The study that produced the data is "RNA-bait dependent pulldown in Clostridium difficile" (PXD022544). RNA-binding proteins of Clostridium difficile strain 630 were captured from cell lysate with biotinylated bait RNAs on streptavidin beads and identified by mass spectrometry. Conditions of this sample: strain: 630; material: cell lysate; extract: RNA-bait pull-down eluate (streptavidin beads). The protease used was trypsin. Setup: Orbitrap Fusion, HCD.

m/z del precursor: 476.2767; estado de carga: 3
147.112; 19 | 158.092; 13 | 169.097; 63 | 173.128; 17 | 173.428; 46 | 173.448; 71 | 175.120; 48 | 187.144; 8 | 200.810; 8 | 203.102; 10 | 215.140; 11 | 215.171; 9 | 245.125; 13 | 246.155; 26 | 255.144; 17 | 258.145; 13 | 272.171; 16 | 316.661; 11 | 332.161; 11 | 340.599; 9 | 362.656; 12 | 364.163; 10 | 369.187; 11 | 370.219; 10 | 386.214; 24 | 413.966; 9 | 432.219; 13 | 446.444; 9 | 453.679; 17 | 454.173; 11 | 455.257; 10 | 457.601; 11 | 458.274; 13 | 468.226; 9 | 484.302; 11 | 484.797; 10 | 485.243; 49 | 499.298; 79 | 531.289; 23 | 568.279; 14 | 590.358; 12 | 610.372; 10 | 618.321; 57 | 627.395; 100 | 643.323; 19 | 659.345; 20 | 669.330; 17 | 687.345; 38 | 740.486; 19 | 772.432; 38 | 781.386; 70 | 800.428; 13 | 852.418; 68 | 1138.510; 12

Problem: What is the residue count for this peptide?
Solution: The peptide has 13 residues.

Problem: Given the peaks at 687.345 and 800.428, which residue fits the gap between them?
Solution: Here the gap is 113.083, a match for leucine or isoleucine (L/I) with its residue mass of 113.084.

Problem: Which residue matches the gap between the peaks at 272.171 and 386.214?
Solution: Between the peaks lies a gap of 114.043, matching asparagine (N), for which the residue mass is 114.043.

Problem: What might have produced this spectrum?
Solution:
1. RVGGDTTIKINPR (confident, 99%)

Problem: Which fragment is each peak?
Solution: 158.092 -> y1-NH3 | 175.120 -> y1 | 255.144 -> y2-NH3 | 272.171 -> y2 | 369.187 -> y3-NH3 | 370.219 -> b4 | 386.214 -> y3 | 468.226 -> b5-NH3 | 485.243 -> b5 | 499.298 -> y4 | 568.279 -> b6-H2O | 610.372 -> y5-NH3 | 627.395 -> y5 | 659.345 -> a7 | 669.330 -> b7-H2O | 687.345 -> b7 | 740.486 -> y6 | 772.432 -> a8 | 800.428 -> b8

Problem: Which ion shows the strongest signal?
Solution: m/z 627.395 represents y5, namely the last 5 residues (KINPR), charge 1+.

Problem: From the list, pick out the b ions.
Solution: b4, b5, b7 and b8.

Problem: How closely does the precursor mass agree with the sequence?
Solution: The m/z should be 476.2757 in theory, so the error is +2.1 ppm.

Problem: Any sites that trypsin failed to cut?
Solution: 2, after R1 and K9.